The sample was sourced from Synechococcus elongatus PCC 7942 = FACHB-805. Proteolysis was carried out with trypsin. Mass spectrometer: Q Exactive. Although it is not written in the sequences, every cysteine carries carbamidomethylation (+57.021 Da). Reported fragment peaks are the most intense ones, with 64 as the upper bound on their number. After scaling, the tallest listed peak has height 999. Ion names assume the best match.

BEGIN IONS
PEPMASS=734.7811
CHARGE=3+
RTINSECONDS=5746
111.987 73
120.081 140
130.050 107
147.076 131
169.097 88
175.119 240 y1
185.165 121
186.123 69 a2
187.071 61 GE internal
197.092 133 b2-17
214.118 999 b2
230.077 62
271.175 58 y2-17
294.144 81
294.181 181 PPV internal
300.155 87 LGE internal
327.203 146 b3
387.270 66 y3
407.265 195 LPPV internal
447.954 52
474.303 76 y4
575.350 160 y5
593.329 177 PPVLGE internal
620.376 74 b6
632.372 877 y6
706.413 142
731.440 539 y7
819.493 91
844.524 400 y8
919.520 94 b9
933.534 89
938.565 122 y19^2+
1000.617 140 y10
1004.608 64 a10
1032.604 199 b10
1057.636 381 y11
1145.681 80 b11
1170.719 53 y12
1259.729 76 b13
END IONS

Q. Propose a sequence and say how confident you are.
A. VNLPPVLGELLGGVLVGTSVLR [99%]

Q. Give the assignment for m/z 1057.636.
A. Ion y11 is the peak at m/z 1057.636: the last 11 residues (GGVLVGTSVLR), charge 1+.

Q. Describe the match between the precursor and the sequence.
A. The error is +3.1 ppm relative to the theoretical m/z of 734.7789.

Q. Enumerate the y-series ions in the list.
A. y1, y3, y4, y5, y6, y7, y8, y10, y11, y12 and y19.

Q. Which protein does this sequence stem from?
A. Na+/H+ antiporter (Synpcc7942_2359, Q31KN0), residues 56 to 77; the same sequence is also encoded elsewhere (other genes: 1).